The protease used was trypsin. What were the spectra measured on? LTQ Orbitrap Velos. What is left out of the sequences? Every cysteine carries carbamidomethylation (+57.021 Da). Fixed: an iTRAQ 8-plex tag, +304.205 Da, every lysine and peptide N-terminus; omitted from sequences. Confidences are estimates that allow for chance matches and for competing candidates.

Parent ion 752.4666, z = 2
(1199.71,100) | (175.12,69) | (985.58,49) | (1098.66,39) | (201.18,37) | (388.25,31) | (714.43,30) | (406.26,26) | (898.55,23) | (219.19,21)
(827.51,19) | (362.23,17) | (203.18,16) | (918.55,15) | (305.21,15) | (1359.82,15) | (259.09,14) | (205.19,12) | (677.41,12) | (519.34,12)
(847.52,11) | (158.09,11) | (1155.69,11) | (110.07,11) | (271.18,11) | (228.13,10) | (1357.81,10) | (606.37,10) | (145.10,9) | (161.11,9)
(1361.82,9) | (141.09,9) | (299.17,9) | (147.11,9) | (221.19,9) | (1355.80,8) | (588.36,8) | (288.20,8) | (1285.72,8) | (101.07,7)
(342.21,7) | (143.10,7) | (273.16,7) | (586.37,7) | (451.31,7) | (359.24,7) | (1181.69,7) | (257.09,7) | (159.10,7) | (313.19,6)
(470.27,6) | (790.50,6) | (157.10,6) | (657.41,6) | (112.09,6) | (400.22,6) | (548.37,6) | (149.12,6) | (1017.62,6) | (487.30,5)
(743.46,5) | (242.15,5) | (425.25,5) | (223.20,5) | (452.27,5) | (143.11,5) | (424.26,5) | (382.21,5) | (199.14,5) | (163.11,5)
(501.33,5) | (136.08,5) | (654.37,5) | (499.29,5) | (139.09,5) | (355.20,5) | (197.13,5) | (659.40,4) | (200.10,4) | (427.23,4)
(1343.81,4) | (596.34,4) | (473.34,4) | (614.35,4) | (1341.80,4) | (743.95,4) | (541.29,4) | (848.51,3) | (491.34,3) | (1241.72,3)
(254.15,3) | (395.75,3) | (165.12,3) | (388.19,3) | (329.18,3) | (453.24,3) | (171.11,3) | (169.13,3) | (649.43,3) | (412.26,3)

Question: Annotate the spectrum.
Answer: 175.12 (y1+), 288.20 (y2+), 359.24 (y3+), 487.30 (y4+), 586.37 (y5+), 657.41 (y6+), 714.43 (y7+), 827.51 (y8+), 898.55 (y9+), 985.58 (y10+), 1098.66 (y11+), 406.26 (b1+), 519.34 (b2+), 606.37 (b3+), 677.41 (b4+), 790.50 (b5+), 847.52 (b6+), 918.55 (b7+), 1017.62 (b8+), 158.09 (y1-NH3+), 271.18 (y2-NH3+), 342.21 (y3-NH3+), 470.27 (y4-NH3+), 501.33 (b2-H2O+), 588.36 (b3-H2O+), 659.40 (b4-H2O+), 491.34 (a2+), 743.46 (precursor-H2O++), 743.95 (precursor-NH3++), 171.11 (LG internal), 200.10 (QA internal), 228.13 (VQ internal), 242.15 (ALG internal), 299.17 (AVQ internal), 313.19 (QAL internal), 329.18 (SALG internal), 412.26 (VQAL internal), 101.07 (imm. Q), 112.09 (imm. R-NH3)

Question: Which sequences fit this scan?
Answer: TLSALGAVQALR (0.99)